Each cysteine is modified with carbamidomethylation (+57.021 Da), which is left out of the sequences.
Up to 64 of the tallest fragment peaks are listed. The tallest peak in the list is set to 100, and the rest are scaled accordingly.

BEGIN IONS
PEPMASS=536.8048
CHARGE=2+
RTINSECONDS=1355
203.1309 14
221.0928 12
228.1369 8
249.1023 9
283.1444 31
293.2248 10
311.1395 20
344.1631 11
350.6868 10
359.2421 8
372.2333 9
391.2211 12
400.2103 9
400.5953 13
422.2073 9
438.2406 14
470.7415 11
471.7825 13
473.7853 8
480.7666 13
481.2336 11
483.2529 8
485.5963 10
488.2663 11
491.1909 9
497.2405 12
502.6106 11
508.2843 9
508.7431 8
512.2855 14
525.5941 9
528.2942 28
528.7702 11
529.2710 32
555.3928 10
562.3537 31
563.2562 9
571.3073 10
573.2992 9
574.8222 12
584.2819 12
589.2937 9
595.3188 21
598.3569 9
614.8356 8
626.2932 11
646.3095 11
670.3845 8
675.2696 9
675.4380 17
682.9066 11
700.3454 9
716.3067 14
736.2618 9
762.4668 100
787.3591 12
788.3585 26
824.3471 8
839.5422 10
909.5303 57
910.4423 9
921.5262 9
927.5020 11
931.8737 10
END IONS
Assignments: 562.3537 = y5, 675.4380 = y6, 762.4668 = y7, 909.5303 = y8, 311.1395 = b2, 283.1444 = a2, 528.2942 = p-17^2
Ranking:
* YFSLTSVKK | 99%
PTMs: none | Molecular formula: C51H81N11O14 | Monoisotopic mass: 1071.5964 Da | Bonds covered: 4 of 8 | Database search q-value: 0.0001 | Precursor neutral mass: 1071.595 Da | Order not shown by the fragments: T5-K9

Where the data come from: Biological source: Flavobacterium sp. F52. Sample details: strain: DSM2064 (UW101); material: whole cells; medium: minimal A medium with glucose. Peptides were generated by digestion with trypsin. Note that the instrument was Orbitrap Fusion.